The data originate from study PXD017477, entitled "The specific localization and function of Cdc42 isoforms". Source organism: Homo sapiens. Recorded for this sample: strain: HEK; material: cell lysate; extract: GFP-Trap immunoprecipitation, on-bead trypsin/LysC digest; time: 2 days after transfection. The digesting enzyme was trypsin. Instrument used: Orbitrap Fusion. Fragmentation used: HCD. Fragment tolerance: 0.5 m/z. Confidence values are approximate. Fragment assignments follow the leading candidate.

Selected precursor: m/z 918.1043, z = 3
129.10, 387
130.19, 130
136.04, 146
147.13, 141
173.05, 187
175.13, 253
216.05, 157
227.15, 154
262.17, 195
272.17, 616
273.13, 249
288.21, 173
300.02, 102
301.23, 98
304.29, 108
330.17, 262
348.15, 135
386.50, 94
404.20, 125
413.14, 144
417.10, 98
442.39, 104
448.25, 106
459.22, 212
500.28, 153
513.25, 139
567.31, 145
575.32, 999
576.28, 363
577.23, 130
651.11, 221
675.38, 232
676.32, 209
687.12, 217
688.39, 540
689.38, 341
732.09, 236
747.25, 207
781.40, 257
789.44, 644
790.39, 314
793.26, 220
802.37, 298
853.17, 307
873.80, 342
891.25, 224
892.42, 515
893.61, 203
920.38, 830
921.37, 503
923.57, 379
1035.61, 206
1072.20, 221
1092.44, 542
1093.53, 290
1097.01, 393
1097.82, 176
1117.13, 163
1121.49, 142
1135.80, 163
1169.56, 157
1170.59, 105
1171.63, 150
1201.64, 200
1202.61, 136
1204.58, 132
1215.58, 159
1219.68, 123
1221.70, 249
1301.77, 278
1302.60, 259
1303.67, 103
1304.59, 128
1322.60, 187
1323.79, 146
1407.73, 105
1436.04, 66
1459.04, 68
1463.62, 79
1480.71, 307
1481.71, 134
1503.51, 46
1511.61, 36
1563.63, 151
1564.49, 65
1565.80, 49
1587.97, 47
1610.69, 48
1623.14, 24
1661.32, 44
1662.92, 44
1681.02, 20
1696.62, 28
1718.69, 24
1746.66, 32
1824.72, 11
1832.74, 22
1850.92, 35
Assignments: 175.13 = y(1), 262.17 = y(2), 575.32 = y(5), 288.21 = y(5)^2+, 688.39 = y(6), 789.44 = y(7), 920.38 = y(8), 1092.44 = y(10), 1221.70 = y(11), 1322.60 = y(12), 1480.71 = y(14), 1824.72 = y(17), 216.05 = b(2), 1832.74 = b(18), 1204.58 = y(11)-NH3, 1304.59 = y(12)-H2O, 1463.62 = y(14)-NH3, 732.09 = y(14)-H2O^2+, 576.28 = y(5) isotope, 790.39 = y(7) isotope, 921.37 = y(8) isotope, 1093.53 = y(10) isotope, 1323.79 = y(12) isotope, 1481.71 = y(14) isotope
Rank 1: SKIKDDGPSQSESATETAMTLPSESR [very strong, 99%]
PTMs: none
Monoisotopic mass: 2751.2869 Da
Intensity explained: 37%
Backbone bonds with an ion: 12 of 25
Protein: Leucine-rich repeat-containing protein 40 (LRRC40, Q9H9A6)
Residues: 367-392
Organism: Homo sapiens